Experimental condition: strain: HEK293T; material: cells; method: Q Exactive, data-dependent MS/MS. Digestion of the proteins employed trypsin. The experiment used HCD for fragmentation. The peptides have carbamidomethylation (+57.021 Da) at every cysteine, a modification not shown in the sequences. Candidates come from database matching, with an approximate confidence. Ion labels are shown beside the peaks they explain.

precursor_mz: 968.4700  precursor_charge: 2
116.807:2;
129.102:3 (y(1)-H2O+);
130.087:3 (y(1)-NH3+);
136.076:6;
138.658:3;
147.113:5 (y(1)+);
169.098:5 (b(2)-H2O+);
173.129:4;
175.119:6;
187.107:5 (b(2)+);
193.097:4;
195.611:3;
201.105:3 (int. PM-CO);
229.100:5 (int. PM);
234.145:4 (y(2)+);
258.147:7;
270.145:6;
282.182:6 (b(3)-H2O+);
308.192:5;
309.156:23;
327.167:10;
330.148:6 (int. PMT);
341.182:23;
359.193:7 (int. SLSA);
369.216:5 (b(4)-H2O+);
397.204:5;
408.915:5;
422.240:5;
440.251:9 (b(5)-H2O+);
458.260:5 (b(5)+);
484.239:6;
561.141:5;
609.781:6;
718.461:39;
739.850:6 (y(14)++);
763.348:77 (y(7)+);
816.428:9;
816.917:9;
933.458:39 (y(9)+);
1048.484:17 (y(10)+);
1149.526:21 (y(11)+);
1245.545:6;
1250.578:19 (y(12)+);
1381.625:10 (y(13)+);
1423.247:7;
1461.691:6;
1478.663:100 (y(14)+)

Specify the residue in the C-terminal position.
Lysine (K).

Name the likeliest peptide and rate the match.
- VSLSAPMTTN(+0.98)GLPESTDSK 99%

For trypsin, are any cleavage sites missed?
Missed sites: 0.

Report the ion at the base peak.
The m/z 1478.663 peak is y(14)+, meaning the last 14 residues (PMTTNGLPESTDSK), charge 1+.

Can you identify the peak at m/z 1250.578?
m/z 1250.578, ion y(12)+, the last 12 residues (TTNGLPESTDSK), charge 1+.